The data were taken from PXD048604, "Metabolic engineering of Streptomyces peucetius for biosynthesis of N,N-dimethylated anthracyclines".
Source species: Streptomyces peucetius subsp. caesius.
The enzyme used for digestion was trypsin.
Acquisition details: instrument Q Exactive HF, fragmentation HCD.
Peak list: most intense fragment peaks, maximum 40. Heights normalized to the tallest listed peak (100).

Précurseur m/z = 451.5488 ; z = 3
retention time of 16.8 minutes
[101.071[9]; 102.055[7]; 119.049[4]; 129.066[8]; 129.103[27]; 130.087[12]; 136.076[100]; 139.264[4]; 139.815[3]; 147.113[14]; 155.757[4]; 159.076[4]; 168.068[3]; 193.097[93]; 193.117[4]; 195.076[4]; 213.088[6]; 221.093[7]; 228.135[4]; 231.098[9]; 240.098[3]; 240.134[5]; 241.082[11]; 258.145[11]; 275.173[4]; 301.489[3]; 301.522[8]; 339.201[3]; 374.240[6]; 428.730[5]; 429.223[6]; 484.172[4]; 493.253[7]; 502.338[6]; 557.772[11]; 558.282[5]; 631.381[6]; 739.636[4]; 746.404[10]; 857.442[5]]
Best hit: GYEEQDEKVQK (prob. 99%)
Precursor error: -0.7 ppm; Share of listed intensity explained: 78%; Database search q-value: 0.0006; From protein: DNA-directed RNA polymerase subunit beta' (rpoC, A0ABY6I9X6); Location: 743-753; Species: Streptomyces peucetius; Measured neutral mass: 1351.625 Da
Peak labels:
m/z 101.071: immonium Q
m/z 102.055: immonium E
m/z 129.103: y(1)-H2O
m/z 130.087: y(1)-NH3
m/z 136.076: immonium Y
m/z 147.113: y(1)
m/z 193.097: a(2)
m/z 221.093: b(2)
m/z 228.135: internal VQ
m/z 258.145: y(2)-NH3
m/z 275.173: y(2)
m/z 374.240: y(3)
m/z 428.730: y(7)-H2O^2+
m/z 429.223: y(7)-NH3^2+
m/z 493.253: y(8)-H2O^2+
m/z 502.338: y(4)
m/z 557.772: y(9)-H2O^2+
m/z 631.381: y(5)
m/z 746.404: y(6)
m/z 857.442: y(7)-NH3